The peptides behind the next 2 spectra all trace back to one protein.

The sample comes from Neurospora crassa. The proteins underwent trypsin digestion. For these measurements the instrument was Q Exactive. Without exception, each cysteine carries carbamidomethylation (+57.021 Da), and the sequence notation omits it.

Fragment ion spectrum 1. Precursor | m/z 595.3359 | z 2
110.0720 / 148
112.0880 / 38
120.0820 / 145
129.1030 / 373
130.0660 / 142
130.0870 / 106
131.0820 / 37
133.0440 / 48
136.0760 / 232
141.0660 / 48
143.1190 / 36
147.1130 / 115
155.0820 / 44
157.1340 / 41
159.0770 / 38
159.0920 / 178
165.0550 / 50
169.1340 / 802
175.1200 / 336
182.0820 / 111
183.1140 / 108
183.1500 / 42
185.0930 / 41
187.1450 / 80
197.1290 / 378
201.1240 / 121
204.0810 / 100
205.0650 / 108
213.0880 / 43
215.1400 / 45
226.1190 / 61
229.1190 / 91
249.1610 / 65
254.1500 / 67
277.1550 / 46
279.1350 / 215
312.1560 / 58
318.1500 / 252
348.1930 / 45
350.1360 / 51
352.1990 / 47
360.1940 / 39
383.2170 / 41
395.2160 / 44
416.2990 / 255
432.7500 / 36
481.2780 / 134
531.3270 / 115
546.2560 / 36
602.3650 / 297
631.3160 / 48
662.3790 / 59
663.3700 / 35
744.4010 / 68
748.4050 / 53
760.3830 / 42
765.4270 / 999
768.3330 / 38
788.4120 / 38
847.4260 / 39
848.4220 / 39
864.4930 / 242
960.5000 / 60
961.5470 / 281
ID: LDPVYADLKR
Estimated probability: 99%
Competing matches: nothing close
Assigned peaks: [(175.1200, "y1 +R"), (416.2990, "y3 +LK"), (531.3270, "y4 +D"), (602.3650, "y5 +A"), (765.4270, "y6 +Y"), (383.2170, "y6(2+)"), (864.4930, "y7 +V"), (432.7500, "y7(2+)"), (961.5470, "y8 +P"), (481.2780, "y8(2+)"), (229.1190, "b2 +LD"), (748.4050, "y6-NH3"), (201.1240, "a2"), (312.1560, "internal DPV"), (350.1360, "internal YAD"), (360.1940, "internal PVY"), (546.2560, "internal PVYAD"), (112.0880, "imm. R-NH3"), (136.0760, "imm. Y")]

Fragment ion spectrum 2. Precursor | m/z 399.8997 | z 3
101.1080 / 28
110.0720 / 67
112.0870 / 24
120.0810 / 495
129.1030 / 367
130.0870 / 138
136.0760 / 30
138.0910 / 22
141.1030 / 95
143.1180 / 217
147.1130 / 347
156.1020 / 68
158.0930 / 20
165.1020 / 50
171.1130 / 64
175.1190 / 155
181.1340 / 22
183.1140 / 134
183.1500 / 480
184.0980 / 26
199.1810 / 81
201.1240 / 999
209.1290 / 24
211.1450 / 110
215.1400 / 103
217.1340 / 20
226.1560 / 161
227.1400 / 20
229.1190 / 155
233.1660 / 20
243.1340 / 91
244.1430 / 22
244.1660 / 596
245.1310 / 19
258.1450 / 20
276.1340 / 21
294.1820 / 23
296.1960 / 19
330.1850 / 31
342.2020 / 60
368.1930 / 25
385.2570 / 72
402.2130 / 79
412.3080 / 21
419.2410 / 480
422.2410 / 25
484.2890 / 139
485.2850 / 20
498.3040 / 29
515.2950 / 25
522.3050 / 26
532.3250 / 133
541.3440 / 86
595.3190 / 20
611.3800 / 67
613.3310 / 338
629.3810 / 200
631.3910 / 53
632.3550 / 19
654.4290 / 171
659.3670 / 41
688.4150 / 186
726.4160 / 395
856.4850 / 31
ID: DLIEVLRDPK
Estimated probability: 99%
Competing matches: nothing close
Assigned peaks: [(147.1130, "y1 +K"), (244.1660, "y2 +P"), (515.2950, "y4 +RD"), (856.4850, "y7 +EVL"), (485.2850, "y8(2+) +I"), (229.1190, "b2 +DL"), (342.2020, "b3 +I"), (129.1030, "y1-H2O"), (130.0870, "y1-NH3"), (226.1560, "y2-H2O"), (227.1400, "y2-NH3"), (201.1240, "a2"), (484.2890, "internal VLRD"), (498.3040, "internal EVLR"), (101.1080, "imm. K"), (112.0870, "imm. R-NH3")]

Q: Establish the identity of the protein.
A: Acetyl-CoA carboxylase (NCU08535, Q7SBL5).